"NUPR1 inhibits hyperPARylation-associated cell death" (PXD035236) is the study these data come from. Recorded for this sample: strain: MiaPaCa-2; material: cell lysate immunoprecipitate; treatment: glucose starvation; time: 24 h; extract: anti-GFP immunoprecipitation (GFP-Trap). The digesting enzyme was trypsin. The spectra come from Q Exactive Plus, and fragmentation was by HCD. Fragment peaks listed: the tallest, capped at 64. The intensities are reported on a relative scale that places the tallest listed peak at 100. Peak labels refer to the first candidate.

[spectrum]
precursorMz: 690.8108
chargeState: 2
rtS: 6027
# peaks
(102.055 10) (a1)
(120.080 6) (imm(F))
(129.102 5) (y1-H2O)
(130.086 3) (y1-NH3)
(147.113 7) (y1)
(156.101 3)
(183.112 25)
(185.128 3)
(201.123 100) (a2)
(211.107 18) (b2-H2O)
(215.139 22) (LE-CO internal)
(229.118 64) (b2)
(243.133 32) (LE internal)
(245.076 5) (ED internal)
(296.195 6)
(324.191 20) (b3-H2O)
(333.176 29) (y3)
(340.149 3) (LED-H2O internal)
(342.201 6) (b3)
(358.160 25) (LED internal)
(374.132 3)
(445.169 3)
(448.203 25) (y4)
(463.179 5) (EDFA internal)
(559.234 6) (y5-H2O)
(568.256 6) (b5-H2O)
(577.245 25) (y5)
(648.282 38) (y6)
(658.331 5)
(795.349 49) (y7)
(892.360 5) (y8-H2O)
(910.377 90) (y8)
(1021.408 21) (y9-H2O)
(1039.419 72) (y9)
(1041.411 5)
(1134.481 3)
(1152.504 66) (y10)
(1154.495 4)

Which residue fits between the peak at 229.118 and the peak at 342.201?
That is a gap of 113.083, so it matches leucine or isoleucine (L/I) (residue mass 113.084).

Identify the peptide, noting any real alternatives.
EVLEDFAEDGEK (confidence 99%)

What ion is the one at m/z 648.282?
Ion y6 is the peak at m/z 648.282: the last 6 residues (AEDGEK), charge 1+.

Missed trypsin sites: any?
It has none.

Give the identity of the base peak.
The peak at m/z 201.123 is the ion a2, which here means the first 2 residues (EV), charge 1+, minus CO.